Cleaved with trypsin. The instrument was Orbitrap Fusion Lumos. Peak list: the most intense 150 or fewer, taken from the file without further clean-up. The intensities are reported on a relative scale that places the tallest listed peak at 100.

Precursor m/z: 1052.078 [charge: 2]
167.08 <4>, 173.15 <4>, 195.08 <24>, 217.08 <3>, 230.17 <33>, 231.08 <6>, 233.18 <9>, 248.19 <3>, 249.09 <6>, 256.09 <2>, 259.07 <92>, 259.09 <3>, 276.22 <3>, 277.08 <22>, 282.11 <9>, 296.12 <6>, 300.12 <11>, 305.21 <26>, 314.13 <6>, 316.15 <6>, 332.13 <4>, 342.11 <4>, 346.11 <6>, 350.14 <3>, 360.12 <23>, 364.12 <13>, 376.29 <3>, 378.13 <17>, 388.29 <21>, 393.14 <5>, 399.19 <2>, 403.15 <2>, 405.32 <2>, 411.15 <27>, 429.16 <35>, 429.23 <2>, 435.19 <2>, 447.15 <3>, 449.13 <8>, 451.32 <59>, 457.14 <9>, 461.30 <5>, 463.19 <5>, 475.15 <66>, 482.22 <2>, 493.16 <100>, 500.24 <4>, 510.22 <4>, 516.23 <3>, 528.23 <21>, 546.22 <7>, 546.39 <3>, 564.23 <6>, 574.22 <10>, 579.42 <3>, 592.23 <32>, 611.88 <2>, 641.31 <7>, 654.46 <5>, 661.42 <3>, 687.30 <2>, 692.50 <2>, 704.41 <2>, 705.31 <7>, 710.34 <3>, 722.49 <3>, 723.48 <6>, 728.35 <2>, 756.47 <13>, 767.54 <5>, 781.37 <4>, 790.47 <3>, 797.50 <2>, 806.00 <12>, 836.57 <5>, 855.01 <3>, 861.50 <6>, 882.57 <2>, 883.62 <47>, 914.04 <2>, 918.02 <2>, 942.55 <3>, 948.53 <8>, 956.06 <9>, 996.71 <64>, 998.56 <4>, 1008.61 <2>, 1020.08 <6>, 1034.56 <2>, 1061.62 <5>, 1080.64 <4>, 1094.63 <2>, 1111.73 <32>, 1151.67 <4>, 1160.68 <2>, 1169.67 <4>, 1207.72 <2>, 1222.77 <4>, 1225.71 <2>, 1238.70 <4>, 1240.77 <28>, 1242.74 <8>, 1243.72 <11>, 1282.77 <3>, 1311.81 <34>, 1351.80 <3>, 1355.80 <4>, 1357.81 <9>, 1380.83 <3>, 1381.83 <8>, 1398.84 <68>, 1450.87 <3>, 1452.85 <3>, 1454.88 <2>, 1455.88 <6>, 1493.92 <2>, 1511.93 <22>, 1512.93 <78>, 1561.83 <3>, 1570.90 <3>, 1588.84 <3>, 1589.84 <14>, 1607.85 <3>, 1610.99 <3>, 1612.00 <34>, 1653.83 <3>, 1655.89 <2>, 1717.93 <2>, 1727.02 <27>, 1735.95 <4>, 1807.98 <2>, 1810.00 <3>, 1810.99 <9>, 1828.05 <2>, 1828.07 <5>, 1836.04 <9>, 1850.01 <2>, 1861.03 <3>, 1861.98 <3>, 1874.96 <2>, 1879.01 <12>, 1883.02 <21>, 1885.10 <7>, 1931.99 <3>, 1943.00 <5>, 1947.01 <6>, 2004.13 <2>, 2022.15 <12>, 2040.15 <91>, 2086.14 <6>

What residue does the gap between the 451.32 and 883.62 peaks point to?
The difference is 432.30, which corresponds to lysine (K) with a TMTpro tag, residue mass 432.30.

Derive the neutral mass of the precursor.
(m/z − 1.00728) × 2 = 2102.141 Da.

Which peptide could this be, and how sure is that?
[Acetyl]-SM[Oxidation]TDVLSAEDIK[TMTpro]K[TMTpro], confident, 99%

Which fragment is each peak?
451.32  y1
883.62  y2
996.71  y3
1111.73  y4
1240.77  y5
1311.81  y6
1398.84  y7
1511.93  y8
756.47  y8(2+)
1610.99  y9
806.00  y9(2+)
914.04  y11(2+)
277.08  b2
378.13  b3
493.16  b4
592.23  b5
705.31  b6
1222.77  y5-H2O
1380.83  y7-H2O
1493.92  y8-H2O
855.01  y10-NH3(2+)
259.07  b2-H2O
314.13  b3-CH4SO
360.12  b3-H2O
429.16  b4-CH4SO
475.15  b4-H2O
528.23  b5-CH4SO
574.22  b5-H2O
641.31  b6-CH4SO
687.30  b6-H2O
728.35  b7-CH4SO
1588.84  b12-CH4SO
249.09  a2
350.14  a3
564.23  a5
1020.08  parent-CH4SO(2+)
217.08  internal TD
316.15  internal TDV
346.11  internal M[Oxidation]TD-H2O
364.12  internal M[Oxidation]TD
403.15  internal SAED
429.23  internal TDVL
463.19  internal M[Oxidation]TDV
546.39  internal IK[TMTpro]
661.42  internal DIK[TMTpro]
305.21  intact tag

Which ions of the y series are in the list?
y1, y2, y3, y4, y5, y6, y7, y8, y9 and y11.

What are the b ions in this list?
b2, b3, b4, b5 and b6.

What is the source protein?
Parvalbumin alpha (Pvalb, P32848), residues 2 to 14.